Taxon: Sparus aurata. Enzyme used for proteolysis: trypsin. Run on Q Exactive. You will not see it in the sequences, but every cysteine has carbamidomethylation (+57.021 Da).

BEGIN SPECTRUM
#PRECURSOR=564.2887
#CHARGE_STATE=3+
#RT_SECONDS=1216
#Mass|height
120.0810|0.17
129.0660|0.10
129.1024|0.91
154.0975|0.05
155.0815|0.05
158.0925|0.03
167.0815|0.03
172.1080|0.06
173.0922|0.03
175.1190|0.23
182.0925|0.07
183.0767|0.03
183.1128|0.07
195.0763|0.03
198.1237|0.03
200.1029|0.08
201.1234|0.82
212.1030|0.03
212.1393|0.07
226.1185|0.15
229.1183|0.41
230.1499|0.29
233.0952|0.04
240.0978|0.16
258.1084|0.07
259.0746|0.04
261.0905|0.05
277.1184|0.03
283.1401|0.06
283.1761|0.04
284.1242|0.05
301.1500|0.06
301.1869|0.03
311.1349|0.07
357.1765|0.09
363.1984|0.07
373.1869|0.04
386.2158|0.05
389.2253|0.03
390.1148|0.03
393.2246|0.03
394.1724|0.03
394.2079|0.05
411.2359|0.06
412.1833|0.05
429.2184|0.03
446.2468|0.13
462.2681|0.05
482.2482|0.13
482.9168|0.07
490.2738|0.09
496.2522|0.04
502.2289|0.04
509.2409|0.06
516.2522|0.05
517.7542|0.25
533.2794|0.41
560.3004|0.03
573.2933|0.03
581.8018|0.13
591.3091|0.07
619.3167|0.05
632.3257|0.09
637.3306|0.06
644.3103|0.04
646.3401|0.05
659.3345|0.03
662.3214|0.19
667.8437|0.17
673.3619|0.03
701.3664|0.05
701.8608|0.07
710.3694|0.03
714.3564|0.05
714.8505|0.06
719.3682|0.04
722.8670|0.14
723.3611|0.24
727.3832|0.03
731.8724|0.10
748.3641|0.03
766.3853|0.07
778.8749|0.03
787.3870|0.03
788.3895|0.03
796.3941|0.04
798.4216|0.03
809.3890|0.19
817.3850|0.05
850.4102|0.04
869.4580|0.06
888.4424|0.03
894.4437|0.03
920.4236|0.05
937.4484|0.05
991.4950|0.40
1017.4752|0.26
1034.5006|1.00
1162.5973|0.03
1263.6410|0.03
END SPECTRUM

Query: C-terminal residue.
R (arginine).

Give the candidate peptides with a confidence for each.
* VEQATKPQFESGGR[Deamidated]R, 90%

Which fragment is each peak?
y1 +R at 175.1190 | y3 +GR[Deamidated] at 389.2253 | y4 +G at 446.2468 | y5 +S at 533.2794 | y6 +E at 662.3214 | y7 +F at 809.3890 | y8 +Q at 937.4484 | y9 +P at 1034.5006 | y9^2+ at 517.7542 | y10 +K at 1162.5973 | y10^2+ at 581.8018 | y11 +T at 1263.6410 | y11^2+ at 632.3257 | y12^2+ +A at 667.8437 | y13^2+ +Q at 731.8724 | y14^2+ +E at 796.3941 | b2 +VE at 229.1183 | b3 +Q at 357.1765 | y1-NH3 at 158.0925 | y4-NH3 at 429.2184 | y5-NH3 at 516.2522 | y6-H2O at 644.3103 | y8-NH3 at 920.4236 | y9-NH3 at 1017.4752 | y9-NH3^2+ at 509.2409 | y10-NH3^2+ at 573.2933 | y12-NH3^2+ at 659.3345 | y13-H2O^2+ at 722.8670 | y13-NH3^2+ at 723.3611 | y14-H2O^2+ at 787.3870 | a2 at 201.1234 | int. AT-H2O at 155.0815 | int. QA-CO at 172.1080 | int. AT at 173.0922 | int. PQ-CO at 198.1237 | int. QA at 200.1029 | int. TK-H2O at 212.1393 | int. PQ at 226.1185 | int. TK at 230.1499 | int. EQ-H2O at 240.0978 | int. EQ at 258.1084 | int. FE at 277.1184 | int. QAT-H2O at 283.1401 | int. ATK-H2O at 283.1761 | int. QAT at 301.1500 | int. ATK at 301.1869 | int. PQF at 373.1869 | int. PQFE at 502.2289 | immonium F at 120.0810